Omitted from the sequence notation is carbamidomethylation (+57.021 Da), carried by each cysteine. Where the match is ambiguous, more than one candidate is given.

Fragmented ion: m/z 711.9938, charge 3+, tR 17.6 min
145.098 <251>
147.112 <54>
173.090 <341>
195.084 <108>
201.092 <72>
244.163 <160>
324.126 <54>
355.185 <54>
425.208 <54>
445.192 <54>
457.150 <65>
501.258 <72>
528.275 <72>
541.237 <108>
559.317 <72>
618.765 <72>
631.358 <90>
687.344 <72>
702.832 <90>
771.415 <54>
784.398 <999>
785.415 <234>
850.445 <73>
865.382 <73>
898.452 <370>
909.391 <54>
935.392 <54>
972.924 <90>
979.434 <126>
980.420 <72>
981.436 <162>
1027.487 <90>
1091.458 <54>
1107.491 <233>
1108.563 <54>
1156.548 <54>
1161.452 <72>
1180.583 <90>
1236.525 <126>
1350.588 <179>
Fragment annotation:
147.112,y1
244.163,y2
501.258,y4
687.344,y5
784.398,y6
898.452,y7
1027.487,y8
981.436,y16 2+
173.090,b2
865.382,b8
979.434,b9
1107.491,b10
1236.525,b11
618.765,b11 2+
1350.588,b12
972.924,y16-NH3 2+
145.098,a2
541.237,PWEQ internal
Plausible peptides:
1. TASYGHFTNQENPWEQPK (prob. 0.99)
Chemical formula: C95H132N26O31
Precursor error: +2.1 ppm
Intensity explained: 68%
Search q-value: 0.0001

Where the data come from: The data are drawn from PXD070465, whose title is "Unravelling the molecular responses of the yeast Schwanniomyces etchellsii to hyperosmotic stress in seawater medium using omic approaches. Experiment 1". The sample: organism: Schwanniomyces etchellsii; strain: CECT 11406; material: yeast cells. Peptides were generated by digestion with trypsin. The peptides were measured on TripleTOF 6600+.